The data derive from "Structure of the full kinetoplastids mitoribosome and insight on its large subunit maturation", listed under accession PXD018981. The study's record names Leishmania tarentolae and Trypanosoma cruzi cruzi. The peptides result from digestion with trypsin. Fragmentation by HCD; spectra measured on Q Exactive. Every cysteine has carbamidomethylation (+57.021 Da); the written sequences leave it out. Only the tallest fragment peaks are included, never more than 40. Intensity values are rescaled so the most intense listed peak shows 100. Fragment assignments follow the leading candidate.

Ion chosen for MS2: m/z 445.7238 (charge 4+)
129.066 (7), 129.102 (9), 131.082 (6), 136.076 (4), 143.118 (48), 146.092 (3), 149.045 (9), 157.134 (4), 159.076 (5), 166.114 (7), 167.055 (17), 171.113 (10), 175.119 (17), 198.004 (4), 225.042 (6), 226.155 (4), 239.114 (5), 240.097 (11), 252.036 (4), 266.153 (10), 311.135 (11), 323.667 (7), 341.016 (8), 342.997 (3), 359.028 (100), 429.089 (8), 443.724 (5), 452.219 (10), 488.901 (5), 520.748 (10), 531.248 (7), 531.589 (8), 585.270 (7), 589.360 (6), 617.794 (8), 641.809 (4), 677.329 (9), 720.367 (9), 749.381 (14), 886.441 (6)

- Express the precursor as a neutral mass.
  Multiplying (m/z − 1.00728) by 4 gives a neutral mass of 1778.866 Da.

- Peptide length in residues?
  Number of residues: 16.

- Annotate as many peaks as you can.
  175.119 y1
166.114 y2 2+
266.153 y4 2+
323.667 y5 2+
452.219 y8 2+
520.748 y9 2+
585.270 y10 2+
641.809 y11 2+
677.329 y12 2+
171.113 b2
143.118 a2

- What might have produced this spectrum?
  1) AVQQALEHAADDAERR	firm

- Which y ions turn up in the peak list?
  y1, y2, y4, y5, y8, y9, y10, y11 and y12.

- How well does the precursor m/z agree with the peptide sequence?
  That is an error of +0.1 ppm, since the calculated m/z is 445.7238.